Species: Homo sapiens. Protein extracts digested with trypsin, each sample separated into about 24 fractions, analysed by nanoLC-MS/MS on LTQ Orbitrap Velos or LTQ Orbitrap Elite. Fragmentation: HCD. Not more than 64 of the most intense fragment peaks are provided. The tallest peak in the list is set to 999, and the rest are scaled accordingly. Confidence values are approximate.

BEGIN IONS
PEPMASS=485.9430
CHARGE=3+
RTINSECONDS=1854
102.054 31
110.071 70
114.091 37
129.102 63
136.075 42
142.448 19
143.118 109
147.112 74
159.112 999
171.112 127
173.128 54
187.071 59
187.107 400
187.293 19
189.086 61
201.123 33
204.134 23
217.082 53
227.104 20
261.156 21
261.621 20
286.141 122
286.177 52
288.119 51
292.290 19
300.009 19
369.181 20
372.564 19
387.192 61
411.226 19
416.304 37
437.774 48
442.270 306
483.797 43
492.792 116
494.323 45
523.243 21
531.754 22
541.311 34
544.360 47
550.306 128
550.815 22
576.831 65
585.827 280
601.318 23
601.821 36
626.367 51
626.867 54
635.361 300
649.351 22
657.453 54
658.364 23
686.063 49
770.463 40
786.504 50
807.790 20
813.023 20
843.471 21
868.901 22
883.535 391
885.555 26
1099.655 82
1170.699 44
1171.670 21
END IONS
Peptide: SVVADTPELQRIK - 99%
Molecular formula: C63H110N18O21 | Explained intensity: 78% | Protein: LIM and SH3 domain protein 1 (LASP1, Q14847) | Protein positions: 99-111
Fragment assignments: {"imm E": 102.054, "y1-H2O+": 129.102, "internal VA-CO": 143.118, "y1+": 147.112, "a2+": 159.112, "internal VA": 171.112, "internal AD": 187.071, "b2+": 187.107, "internal DT-CO": 189.086, "internal DT": 217.082, "internal PE": 227.104, "internal VAD": 286.141, "b3+": 286.177, "internal ADT": 288.119, "y3+": 416.304, "y7++": 442.270, "y8-H2O++": 483.797, "y8++": 492.792, "y9-H2O++": 541.311, "y4+": 544.360, "y9++": 550.306, "y10-H2O++": 576.831, "y10++": 585.827, "y11-H2O++": 626.367, "y11-H2O++ isotope": 626.867, "y11++": 635.361, "y5+": 657.453, "y7+": 883.535}